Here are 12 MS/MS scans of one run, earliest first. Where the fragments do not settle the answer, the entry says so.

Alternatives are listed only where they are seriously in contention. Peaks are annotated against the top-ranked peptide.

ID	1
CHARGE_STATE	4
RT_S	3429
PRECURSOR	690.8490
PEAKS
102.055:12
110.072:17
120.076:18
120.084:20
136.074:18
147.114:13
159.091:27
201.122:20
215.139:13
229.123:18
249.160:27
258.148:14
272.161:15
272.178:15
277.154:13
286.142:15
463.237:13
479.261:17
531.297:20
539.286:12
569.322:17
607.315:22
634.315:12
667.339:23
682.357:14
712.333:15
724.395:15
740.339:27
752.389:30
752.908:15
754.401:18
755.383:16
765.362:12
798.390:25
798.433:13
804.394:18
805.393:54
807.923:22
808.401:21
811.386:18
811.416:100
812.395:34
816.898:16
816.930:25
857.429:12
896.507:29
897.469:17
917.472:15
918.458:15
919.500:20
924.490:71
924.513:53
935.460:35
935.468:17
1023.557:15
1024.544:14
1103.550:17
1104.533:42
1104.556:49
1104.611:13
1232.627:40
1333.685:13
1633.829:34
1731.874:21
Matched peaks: y1 at 147.114; y7 at 798.390; y8 at 935.460; y21³⁺ at 804.394; b4 at 479.261; b5 at 607.315; b6 at 754.401; b7 at 811.416; b8 at 924.490; b9 at 1023.557; y2-NH3 at 258.148; y11-H2O at 1232.627; immonium E at 102.055; immonium H at 110.072; immonium F at 120.084; immonium Y at 136.074
Ranking: {"VIHEQFGIVEGLM[+57.0215]TTIHSYTATQK": "35%"}

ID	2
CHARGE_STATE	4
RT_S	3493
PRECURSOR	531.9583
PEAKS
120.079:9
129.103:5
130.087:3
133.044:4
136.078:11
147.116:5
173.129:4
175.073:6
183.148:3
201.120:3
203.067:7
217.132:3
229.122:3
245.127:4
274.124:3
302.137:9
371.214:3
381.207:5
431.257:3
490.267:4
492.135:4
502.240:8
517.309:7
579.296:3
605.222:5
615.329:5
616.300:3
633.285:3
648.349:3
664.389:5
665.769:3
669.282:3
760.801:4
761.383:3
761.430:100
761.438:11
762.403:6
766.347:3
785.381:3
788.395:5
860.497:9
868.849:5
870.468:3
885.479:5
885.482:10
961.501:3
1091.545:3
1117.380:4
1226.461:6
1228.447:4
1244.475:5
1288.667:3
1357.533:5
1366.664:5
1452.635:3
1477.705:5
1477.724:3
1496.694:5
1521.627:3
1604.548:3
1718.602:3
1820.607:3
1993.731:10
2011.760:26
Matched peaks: no ion series assigned
Ranking: no confident match

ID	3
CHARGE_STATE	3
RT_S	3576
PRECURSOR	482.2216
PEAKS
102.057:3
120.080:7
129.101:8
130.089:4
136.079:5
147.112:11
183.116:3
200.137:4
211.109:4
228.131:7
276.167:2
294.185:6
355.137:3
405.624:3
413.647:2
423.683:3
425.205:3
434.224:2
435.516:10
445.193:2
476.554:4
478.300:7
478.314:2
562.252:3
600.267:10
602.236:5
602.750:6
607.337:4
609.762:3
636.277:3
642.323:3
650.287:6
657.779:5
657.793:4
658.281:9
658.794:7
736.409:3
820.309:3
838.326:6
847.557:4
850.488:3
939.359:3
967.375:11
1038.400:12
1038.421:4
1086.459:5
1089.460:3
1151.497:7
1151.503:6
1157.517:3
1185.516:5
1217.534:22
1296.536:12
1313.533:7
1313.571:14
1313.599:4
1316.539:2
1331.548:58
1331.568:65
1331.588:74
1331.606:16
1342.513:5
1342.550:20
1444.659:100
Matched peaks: y1 at 147.112; y2 at 294.185; y4 at 478.300; y5 at 607.337; y10 at 1217.534; y11 at 1331.588; b2 at 228.131; b7 at 838.326; b8 at 967.375; b9 at 1038.400; b10 at 1151.497; y1-H2O at 129.101; y9-H2O at 1086.459; y10-H2O²⁺ at 600.267; y11-H2O at 1313.571; y11-NH3²⁺ at 657.779; b2-NH3 at 211.109; b7-H2O at 820.309; a2 at 200.137; prec-NH3³⁺ at 476.554; prec at 1444.659; immonium F at 120.080
Ranking: {"INLNSEEEALFK and a calcium ion in place of two protons (+37.947 Da), position not fixed by the fragments": "90%"}

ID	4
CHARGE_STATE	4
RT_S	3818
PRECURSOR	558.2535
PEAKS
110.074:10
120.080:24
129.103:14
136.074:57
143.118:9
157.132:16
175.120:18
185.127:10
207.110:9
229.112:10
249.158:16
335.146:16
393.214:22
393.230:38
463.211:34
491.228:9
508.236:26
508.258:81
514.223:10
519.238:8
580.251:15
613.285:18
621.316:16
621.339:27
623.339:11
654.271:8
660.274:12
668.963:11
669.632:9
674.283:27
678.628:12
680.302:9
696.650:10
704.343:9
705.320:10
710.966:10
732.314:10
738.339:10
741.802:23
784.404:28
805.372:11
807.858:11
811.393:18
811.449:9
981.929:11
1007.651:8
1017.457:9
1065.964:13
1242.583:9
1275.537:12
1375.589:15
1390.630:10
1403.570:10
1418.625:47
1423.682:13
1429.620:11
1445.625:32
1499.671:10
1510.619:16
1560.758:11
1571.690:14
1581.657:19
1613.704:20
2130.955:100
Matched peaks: y1 at 175.120; y3 at 393.230; y4 at 508.258; y5 at 621.339; y6 at 784.404; y17²⁺ at 981.929; y18²⁺ at 1017.457; y19 at 2130.955; y19²⁺ at 1065.964; b13 at 1375.589; y4-NH3 at 491.228; immonium F at 120.080; immonium Y at 136.074
Ranking: {"VPADTEVVC[+57.0215]APPTAYIDFAR and a calcium ion in place of two protons (+37.947 Da), position not fixed by the fragments": "40%"}

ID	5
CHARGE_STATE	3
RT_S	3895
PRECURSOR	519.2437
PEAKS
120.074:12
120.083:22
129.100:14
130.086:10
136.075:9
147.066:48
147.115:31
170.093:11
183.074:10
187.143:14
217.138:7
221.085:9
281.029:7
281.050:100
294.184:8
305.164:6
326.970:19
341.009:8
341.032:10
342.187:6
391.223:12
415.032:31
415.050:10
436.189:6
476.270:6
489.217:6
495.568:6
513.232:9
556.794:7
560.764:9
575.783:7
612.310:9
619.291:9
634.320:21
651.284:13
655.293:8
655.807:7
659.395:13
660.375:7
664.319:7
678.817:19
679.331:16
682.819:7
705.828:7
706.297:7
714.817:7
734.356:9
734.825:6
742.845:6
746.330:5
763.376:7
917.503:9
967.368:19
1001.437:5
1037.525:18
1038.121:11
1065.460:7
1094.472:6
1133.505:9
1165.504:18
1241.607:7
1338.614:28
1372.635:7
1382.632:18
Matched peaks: y1 at 147.115; y2 at 294.184; y10²⁺ at 556.794; y11 at 1241.607; y12²⁺ at 678.817; y13²⁺ at 742.845; y13³⁺ at 495.568; b9 at 967.368; b11 at 1165.504; y1-H2O at 129.100; y1-NH3 at 130.086; y9-H2O at 1037.525; y11-H2O²⁺ at 612.310; y12-H2O at 1338.614; b2-NH3 at 183.074; immonium F at 120.083
Ranking: {"AQDEGLLSDVVPFK plus a calcium ion in place of two protons (+37.947 Da), site not determined": "90%"}

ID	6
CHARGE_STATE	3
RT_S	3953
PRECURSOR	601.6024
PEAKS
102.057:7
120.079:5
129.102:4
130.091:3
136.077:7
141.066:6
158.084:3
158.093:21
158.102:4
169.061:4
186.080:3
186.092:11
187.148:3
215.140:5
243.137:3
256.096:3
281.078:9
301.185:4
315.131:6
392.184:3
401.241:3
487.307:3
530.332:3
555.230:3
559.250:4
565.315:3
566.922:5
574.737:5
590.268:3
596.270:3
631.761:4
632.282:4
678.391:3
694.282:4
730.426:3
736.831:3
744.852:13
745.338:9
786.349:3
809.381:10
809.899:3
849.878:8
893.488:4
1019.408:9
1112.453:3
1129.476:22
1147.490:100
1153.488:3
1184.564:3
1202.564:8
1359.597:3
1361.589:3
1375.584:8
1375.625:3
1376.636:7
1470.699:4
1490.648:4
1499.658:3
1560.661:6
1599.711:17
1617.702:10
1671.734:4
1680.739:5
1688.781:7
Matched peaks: y3 at 301.185; y10²⁺ at 631.761; y11 at 1375.584; y12²⁺ at 744.852; y13 at 1617.702; y13²⁺ at 809.381; y14 at 1688.781; b3 at 315.131; b6 at 694.282; b10 at 1153.488; y1-H2O at 129.102; y12-H2O at 1470.699; y13-H2O at 1599.711; y14-NH3 at 1671.734; b2-NH3 at 169.061; a2 at 158.093; immonium E at 102.057; immonium F at 120.079; immonium Y at 136.077
Ranking: {"NAELIDPSFQWYGPK with a calcium ion in place of two protons (+37.947 Da) (unlocalised)": "90%"}

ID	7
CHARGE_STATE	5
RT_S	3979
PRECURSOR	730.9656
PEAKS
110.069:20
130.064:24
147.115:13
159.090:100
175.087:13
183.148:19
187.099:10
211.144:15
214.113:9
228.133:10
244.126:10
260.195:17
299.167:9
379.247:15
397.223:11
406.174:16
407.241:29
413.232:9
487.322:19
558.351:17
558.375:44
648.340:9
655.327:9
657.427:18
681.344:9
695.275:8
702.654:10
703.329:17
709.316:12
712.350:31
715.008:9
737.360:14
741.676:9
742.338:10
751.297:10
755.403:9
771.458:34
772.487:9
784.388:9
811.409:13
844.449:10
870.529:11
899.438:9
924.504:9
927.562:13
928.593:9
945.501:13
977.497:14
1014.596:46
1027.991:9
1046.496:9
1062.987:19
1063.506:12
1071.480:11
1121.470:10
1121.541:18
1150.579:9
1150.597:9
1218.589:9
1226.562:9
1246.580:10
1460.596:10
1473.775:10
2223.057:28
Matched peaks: y1 at 147.115; y2 at 260.195; y5 at 487.322; y6 at 558.351; y7 at 657.427; y8 at 771.458; y9 at 870.529; y10 at 927.562; y11 at 1014.596; b4 at 407.241; b11 at 1246.580; b19²⁺ at 1027.991; b20²⁺ at 1071.480; b21-H2O at 2223.057; a4 at 379.247; int. VAG at 228.133; int. SGV at 244.126; int. PLW at 397.223; immonium H at 110.069; immonium W at 159.090
Ranking: {"LGVHPTSC[+71.0371]HGWIIGEHGDSSVPLWSGVNVAGVALK": "35%"}

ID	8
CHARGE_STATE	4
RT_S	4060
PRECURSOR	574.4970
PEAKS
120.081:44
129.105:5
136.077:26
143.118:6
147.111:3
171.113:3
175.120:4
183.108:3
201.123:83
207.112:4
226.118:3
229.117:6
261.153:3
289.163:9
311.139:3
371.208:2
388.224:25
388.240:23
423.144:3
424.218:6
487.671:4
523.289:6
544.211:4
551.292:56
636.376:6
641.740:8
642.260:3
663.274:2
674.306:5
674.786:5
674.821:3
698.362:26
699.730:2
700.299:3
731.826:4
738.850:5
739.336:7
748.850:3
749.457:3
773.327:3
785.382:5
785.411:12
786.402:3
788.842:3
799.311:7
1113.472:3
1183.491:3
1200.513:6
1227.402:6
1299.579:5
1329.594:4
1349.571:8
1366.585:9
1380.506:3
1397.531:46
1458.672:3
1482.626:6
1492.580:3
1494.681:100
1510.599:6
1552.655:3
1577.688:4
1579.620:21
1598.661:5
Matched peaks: y1 at 175.120; y2 at 289.163; y3 at 388.224; y4 at 551.292; y5 at 698.362; y6 at 785.382; y11 at 1366.585; b2 at 171.113; b13 at 1397.531; b14 at 1510.599; y3-NH3 at 371.208; y11-NH3 at 1349.571; y11-H2O²⁺ at 674.786; b14-H2O at 1492.580; b15-H2O at 1579.620; a2 at 143.118; int. IS at 201.123; int. DL at 229.117; int. FY at 311.139; immonium F at 120.081; immonium Y at 136.077
Ranking: {"AVISPDGEC[+57.0215]SIDDLSFYVNR and a calcium ion in place of two protons (+37.947 Da), position not fixed by the fragments": "40%"}

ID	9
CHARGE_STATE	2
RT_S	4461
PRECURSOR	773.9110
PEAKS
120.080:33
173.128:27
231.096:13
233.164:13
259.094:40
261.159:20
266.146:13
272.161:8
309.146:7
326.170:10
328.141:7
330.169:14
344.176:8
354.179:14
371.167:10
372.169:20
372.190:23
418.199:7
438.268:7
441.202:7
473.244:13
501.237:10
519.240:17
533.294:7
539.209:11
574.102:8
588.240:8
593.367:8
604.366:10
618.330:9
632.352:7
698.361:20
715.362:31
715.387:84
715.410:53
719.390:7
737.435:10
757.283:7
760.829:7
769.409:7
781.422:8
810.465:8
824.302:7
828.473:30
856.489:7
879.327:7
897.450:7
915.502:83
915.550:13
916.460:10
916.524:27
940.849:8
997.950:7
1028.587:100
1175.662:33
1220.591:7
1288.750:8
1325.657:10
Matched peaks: y5 at 618.330; y6 at 715.387; y7 at 828.473; y8 at 915.502; y9 at 1028.587; y10 at 1175.662; y11 at 1288.750; b2 at 259.094; b3 at 372.169; b4 at 519.240; y6-NH3 at 698.361; b4-H2O at 501.237; a2 at 231.096; a3 at 344.176; int. LF-CO at 233.164; int. LF at 261.159; immonium F at 120.080
Ranking: {"EELFLSIPC[+57.0215]VLGR[+14.0157]": "85%"}
Calculated mass: 1545.8225 Da | Order not shown by the fragments: C9-R13

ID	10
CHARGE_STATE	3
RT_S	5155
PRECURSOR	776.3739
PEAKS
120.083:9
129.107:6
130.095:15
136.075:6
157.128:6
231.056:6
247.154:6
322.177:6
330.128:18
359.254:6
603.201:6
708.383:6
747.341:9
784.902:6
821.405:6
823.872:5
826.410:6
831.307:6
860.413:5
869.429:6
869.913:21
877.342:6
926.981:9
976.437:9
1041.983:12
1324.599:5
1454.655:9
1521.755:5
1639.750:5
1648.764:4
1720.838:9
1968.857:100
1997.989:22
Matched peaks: no ion series assigned
Ranking: none found

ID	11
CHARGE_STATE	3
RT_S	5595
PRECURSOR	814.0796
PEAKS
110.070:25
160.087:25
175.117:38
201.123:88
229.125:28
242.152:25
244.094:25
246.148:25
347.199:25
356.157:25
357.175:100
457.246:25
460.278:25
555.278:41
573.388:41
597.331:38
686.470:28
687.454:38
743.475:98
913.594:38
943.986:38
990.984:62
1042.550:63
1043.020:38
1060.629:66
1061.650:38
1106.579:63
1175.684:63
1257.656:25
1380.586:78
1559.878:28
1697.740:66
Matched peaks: y1 at 175.117; y3 at 347.199; y7 at 743.475; y9 at 913.594; y11 at 1175.684; y20²⁺ at 1042.550; y21²⁺ at 1106.579; b3 at 357.175; b13 at 1380.586; a2 at 201.123
Ranking: {"DLQVVSSNVGVEDFGLGLLLATR + a potassium ion in place of a proton (+37.956 Da) (site open)": "40%"}

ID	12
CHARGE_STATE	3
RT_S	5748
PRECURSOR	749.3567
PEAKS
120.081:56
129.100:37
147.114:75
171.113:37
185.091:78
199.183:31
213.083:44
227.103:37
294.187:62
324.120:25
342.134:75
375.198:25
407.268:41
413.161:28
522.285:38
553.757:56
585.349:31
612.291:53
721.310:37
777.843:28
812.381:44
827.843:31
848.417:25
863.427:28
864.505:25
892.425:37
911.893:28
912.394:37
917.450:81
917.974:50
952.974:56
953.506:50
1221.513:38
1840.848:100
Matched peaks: y1 at 147.114; y2 at 294.187; y3 at 407.268; y4 at 522.285; y14²⁺ at 812.381; y16²⁺ at 917.450; y17²⁺ at 952.974; b2 at 213.083; b3 at 342.134; b4 at 413.161; b11 at 1221.513; y1-H2O at 129.100; b3-H2O at 324.120; a2 at 185.091; int. VA at 171.113; int. PE at 227.103; int. FQV at 375.198; immonium F at 120.081
Ranking: {"DPEAPIFQVADYGIVADLFK with a potassium ion in place of a proton (+37.956 Da); the site is not settled": "40%"}

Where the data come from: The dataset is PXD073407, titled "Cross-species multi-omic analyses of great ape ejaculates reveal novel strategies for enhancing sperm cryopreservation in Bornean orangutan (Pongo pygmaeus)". Species in the dataset: Pan troglodytes and Pongo pygmaeus. Recorded for this sample: material: sperm cells. The protease here was trypsin. Instrument: Orbitrap Fusion.